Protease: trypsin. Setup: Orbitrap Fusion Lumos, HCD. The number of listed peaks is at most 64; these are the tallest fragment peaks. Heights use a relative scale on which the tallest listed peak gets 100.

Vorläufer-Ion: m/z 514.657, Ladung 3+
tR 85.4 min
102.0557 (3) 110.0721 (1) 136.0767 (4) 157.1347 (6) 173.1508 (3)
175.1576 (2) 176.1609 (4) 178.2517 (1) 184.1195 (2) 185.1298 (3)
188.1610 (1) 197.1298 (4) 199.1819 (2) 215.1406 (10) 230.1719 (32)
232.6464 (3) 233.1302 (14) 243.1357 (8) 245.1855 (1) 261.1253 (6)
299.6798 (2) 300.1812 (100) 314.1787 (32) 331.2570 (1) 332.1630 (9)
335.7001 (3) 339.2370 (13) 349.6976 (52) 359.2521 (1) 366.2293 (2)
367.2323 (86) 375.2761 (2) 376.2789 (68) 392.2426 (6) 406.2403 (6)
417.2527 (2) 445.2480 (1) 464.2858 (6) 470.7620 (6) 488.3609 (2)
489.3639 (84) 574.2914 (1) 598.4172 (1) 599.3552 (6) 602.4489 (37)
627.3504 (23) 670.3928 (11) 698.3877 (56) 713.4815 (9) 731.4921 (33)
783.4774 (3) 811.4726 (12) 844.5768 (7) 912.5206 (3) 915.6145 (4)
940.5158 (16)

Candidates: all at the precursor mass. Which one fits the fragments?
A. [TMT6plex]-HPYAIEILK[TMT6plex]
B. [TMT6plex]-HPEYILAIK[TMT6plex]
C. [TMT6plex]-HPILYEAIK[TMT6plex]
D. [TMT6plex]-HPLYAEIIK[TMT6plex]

Answer: A
b and y ions matched to peaks: 19 for A, 7 for B, 7 for C and 13 for D.

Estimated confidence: 99%
Explained peaks: 102.0557 -> immonium E, 110.0721 -> immonium H, 136.0767 -> immonium Y, 157.1347 -> AI-CO internal, 184.1195 -> b1^2, 185.1298 -> AI internal, 215.1406 -> IE-CO internal, 230.1719 -> tag ion, 232.6464 -> b2^2, 233.1302 -> PY-CO internal, 243.1357 -> IE internal, 245.1855 -> y2^2, 261.1253 -> PY internal, 314.1787 -> b3^2, 332.1630 -> PYA internal, 339.2370 -> a1, 349.6976 -> b4^2, 359.2521 -> y1-NH3, 367.2323 -> b1, 376.2789 -> y1, 406.2403 -> b5^2, 445.2480 -> PYAI internal, 464.2858 -> b2, 470.7620 -> b6^2, 489.3639 -> y2, 574.2914 -> PYAIE internal, 599.3552 -> a3, 602.4489 -> y3, 627.3504 -> b3, 670.3928 -> a4, 698.3877 -> b4, 713.4815 -> y4-H2O, 731.4921 -> y4, 783.4774 -> a5, 811.4726 -> b5, 844.5768 -> y5, 912.5206 -> a6, 915.6145 -> y6, 940.5158 -> b6